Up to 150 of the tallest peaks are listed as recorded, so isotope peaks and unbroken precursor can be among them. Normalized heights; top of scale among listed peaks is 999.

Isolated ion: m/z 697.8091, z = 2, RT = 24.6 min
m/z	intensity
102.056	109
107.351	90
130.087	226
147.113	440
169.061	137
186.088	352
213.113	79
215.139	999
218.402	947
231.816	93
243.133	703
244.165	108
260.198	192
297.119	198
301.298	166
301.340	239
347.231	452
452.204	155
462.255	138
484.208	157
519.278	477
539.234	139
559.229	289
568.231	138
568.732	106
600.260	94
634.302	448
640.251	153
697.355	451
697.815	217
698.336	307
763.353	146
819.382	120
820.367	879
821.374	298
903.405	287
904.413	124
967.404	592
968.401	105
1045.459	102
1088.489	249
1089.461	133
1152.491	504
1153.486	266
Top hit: LEGQM[+15.9949]GEDGN[+0.9840]SIK (0.99)
Mods: oxidation on M5 and deamidation on N10; Formula: C55H91N15O25S; Explained intensity: 69%; Bonds covered: 10 of 12; Order not shown by the fragments: L1-E2, G3-Q4
Peaks accounted for: a2 at 215.139, y8 at 820.367, b2 at 243.133, y9 at 967.404, y11 at 1152.491, y5 at 519.278, y3 at 347.231, y6 at 634.302, y1 at 147.113, int. GQ at 186.088, y8 isotope at 821.374, y9-CH4SO at 903.405, y11 isotope at 1153.486, y11-CH4SO at 1088.489, y1-NH3 at 130.087, y2 at 260.198, y9^2+ at 484.208, y9-CH4SO^2+ at 452.204, y7 at 763.353, y10-H2O^2+ at 539.234, y4 at 462.255, y11-NH3^2+ at 568.231, y9-CH4SO isotope at 904.413, immonium E at 102.056, y11-NH3^2+ isotope at 568.732, y9 isotope at 968.401

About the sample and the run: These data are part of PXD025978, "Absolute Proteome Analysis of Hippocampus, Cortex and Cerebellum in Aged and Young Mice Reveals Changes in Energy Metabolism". Sample species: Mus musculus. Conditions of this sample: strain: C57BL/10J; extract: SDS lysate, MED FASP LysC and trypsin digest. Proteolysis was carried out with trypsin. Precursors were fragmented using HCD; instrument: Q Exactive HF.